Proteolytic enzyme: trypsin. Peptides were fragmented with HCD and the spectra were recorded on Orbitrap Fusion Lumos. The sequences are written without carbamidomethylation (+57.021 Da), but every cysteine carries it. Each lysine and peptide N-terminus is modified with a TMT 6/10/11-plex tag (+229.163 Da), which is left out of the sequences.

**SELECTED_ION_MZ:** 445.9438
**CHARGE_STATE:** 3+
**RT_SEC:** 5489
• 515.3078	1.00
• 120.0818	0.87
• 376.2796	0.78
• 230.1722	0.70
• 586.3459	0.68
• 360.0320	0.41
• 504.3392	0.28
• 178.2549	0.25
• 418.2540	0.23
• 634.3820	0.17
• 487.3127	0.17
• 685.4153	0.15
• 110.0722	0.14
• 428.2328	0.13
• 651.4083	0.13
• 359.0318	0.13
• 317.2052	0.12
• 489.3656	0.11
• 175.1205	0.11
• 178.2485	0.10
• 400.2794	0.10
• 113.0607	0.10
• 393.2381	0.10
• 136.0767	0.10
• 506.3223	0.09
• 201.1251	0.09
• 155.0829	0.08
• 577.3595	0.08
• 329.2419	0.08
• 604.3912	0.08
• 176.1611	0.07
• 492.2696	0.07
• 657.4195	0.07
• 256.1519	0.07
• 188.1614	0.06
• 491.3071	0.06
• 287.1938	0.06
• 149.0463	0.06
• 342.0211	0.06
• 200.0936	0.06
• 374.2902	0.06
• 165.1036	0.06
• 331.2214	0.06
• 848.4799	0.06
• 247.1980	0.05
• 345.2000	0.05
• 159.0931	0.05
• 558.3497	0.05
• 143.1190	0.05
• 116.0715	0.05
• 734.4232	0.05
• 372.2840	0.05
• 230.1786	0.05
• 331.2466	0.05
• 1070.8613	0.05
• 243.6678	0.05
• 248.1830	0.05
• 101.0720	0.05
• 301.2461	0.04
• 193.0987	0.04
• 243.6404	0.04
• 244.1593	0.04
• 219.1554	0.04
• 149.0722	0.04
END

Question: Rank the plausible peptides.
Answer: GLDAVFQK - 99%

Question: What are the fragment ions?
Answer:
* 376.2796 = y1
* 504.3392 = y2
* 651.4083 = y3
* 287.1938 = b1
* 400.2794 = b2
* 515.3078 = b3
* 586.3459 = b4
* 685.4153 = b5
* 244.1593 = y2-NH3++
* 634.3820 = y3-NH3
* 372.2840 = a2
* 487.3127 = a3
* 558.3497 = a4
* 657.4195 = a5
* 101.0720 = immonium Q
* 120.0818 = immonium F
* 230.1722 = cleaved tag